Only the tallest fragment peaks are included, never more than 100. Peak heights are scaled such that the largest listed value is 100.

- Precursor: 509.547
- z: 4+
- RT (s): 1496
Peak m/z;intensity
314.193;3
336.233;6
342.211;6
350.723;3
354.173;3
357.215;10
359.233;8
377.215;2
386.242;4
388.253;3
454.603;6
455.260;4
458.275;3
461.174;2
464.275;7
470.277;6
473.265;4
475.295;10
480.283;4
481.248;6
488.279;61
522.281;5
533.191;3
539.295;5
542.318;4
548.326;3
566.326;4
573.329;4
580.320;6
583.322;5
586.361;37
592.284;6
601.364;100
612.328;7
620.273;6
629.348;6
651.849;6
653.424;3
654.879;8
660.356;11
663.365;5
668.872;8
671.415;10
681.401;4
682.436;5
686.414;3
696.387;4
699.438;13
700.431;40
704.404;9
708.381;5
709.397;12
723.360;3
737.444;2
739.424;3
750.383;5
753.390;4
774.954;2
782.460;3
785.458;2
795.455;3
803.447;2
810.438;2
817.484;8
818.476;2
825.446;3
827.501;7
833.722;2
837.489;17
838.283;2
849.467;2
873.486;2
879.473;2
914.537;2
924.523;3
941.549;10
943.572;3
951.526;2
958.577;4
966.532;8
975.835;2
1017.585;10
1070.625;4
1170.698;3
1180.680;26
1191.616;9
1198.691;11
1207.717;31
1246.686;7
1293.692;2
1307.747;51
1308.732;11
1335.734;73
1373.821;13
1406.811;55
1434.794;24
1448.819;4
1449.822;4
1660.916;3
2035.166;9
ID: SIRTKLQNKEHVIEALR (0.99)
Molecular formula: C88H155N29O26
Monoisotopic mass: 2034.1698 Da
Share of listed intensity explained: 68%
Protein: Large ribosomal subunit protein uL16 (RPL10, P27635)
Location: 137-153
Residues whose order the peaks leave open: S1-R3, L16-R17
Peak identities: 359.233 (y(3)), 488.279 (y(4)), 601.364 (y(5)), 700.431 (y(6)), 350.723 (y(6)^2+), 837.489 (y(7)), 966.532 (y(8)), 668.872 (y(11)^2+), 1449.822 (y(12)), 357.215 (b(3)), 458.275 (b(4)), 586.361 (b(5)), 699.438 (b(6)), 827.501 (b(7)), 941.549 (b(8)), 1198.691 (b(10)), 1335.734 (b(11)), 1434.794 (b(12)), 583.322 (b(15)^3+), 342.211 (y(3)-NH3), 470.277 (y(4)-H2O), 539.295 (y(9)-NH3^2+), 1191.616 (y(10)-NH3), 660.356 (y(11)-NH3^2+), 1660.916 (y(14)-H2O), 682.436 (b(6)-NH3), 924.523 (b(8)-NH3), 1180.680 (b(10)-H2O), 709.397 (b(12)-NH3^2+), 1170.698 (a(10)), 1307.747 (a(11)), 1406.811 (a(12)), 2035.166 (prec), 1308.732 (a(11) M+1)

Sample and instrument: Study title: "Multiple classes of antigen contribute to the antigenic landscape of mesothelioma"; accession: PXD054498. organism=Homo sapiens. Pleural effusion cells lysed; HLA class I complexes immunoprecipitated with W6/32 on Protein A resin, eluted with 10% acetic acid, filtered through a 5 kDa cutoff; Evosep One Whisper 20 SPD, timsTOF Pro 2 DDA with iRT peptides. Recorded for this sample: material: pleural effusion cells; clinical group: epithelioid malignant pleural mesothelioma; extract: HLA class I peptides (W6/32 immunoprecipitation). Protease: none. The measurements were made on Bruker Daltonics timsTOF series.